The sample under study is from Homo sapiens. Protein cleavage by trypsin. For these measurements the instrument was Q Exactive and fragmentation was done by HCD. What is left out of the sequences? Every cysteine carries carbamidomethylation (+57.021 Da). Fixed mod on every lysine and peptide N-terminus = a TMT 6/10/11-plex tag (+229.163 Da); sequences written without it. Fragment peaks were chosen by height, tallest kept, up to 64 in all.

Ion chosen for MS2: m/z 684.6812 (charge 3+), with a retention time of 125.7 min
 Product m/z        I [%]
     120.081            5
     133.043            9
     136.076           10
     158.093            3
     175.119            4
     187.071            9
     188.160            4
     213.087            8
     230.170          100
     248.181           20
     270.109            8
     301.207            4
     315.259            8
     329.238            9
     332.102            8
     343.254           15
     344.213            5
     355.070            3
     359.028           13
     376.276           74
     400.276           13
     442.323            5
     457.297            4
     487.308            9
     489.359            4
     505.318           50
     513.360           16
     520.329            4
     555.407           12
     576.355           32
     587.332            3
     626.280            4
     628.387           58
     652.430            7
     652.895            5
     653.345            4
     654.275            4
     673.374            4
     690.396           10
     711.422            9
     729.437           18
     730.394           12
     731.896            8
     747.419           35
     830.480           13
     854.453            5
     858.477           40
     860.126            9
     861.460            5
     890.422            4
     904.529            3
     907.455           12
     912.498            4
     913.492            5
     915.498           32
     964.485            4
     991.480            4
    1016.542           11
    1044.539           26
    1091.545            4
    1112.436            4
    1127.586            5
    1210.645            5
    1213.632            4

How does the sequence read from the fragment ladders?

With m/z 684.6812 and charge 3+, the precursor has a neutral mass of 2051.022 Da.

From a start of water plus a proton (19.018), the y ions read from the C-terminal end:
y1 376.276: +357.258 = K(+229.16)
y2 505.318: +129.042 = E
y3 576.355: +71.037 = A
y4 690.396: +114.041 = N
y5 747.419: +57.023 = G
y6 907.455: +160.036 = C(+57.02)
From the final y ion to the whole peptide (MH+): 1144.57 = a stretch of undetermined residues

From the N-terminus, the b series, with one proton (1.007) as its origin:
b1 343.254: +342.247 = L/I with the terminal +229.16
b2 400.276: +57.022 = G
b3 513.360: +113.084 = L/I
b4 628.387: +115.027 = D
b5 729.437: +101.050 = T
b6 858.477: +129.040 = E
b7 915.498: +57.021 = G
b8 1044.539: +129.041 = E

b 1044.539 plus y 907.455 differs from the neutral mass plus two protons by 101.04 = T

The peptide that matches is IGLDTEGETCGNAEK, with a calculated mass of 2051.025 Da. The mass differences alone cannot distinguish L from I.

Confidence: 0.99
Peaks accounted for: 230.170 tag ion; 376.276 y_1; 628.387 b_4; 505.318 y_2; 858.477 b_6; 747.419 y_5; 576.355 y_3; 915.498 b_7; 1044.539 b_8; 729.437 b_5; 513.360 b_3; 343.254 b_1; 830.480 a_6; 400.276 b_2; 907.455 y_6; 730.394 y_5-17; 1016.542 a_8; 690.396 y_4; 187.071 int EG; 711.422 b_5-18; 133.043 C(cam) immonium; 487.308 y_2-18; 315.259 a_1; 332.102 int CGN; 1127.586 b_9-18; 890.422 y_6-17; 991.480 y_7-17; 673.374 y_4-17